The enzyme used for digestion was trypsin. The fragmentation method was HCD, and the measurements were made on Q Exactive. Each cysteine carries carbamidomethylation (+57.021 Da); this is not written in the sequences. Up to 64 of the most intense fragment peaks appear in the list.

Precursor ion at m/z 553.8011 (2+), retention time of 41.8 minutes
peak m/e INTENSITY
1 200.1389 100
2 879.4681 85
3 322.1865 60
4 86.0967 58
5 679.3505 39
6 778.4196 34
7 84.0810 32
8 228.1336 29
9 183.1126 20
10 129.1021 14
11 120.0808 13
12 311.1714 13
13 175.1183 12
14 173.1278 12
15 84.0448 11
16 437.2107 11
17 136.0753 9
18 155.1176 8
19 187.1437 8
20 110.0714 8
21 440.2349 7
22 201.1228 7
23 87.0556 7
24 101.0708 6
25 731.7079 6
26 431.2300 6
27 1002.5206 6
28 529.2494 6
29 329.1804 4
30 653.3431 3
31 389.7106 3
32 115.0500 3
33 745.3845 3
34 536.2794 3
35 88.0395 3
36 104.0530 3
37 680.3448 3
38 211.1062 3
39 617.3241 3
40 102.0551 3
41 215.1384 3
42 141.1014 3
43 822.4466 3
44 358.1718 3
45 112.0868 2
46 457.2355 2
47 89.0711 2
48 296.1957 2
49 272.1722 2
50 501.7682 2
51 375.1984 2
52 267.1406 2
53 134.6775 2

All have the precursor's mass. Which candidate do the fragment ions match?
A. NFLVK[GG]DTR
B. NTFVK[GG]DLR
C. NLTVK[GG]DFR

C; NLTVK[GG]DFR.

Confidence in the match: 99%
Peak labels:
- a(2), 200.1389
- y(6), 879.4681
- y(2), 322.1865
- imm. L/I, 86.0967
- y(4), 679.3505
- y(5), 778.4196
- b(2), 228.1336
- internal-TV-H2O, 183.1126
- imm. F, 120.0808
- b(3)-H2O, 311.1714
- y(1), 175.1183
- internal-TV-CO, 173.1278
- y(3), 437.2107
- internal-LT-CO, 187.1437
- y(6)^2, 440.2349
- internal-TV, 201.1228
- a(1), 87.0556
- y(6)-H2O^2, 431.2300
- b(3), 329.1804
- y(5)^2, 389.7106
- imm. D, 88.0395
- b(2)-NH3, 211.1062
- internal-LT, 215.1384
- internal-K[GG]D, 358.1718
- imm. R-NH3, 112.0868
- internal-VK[GG]D, 457.2355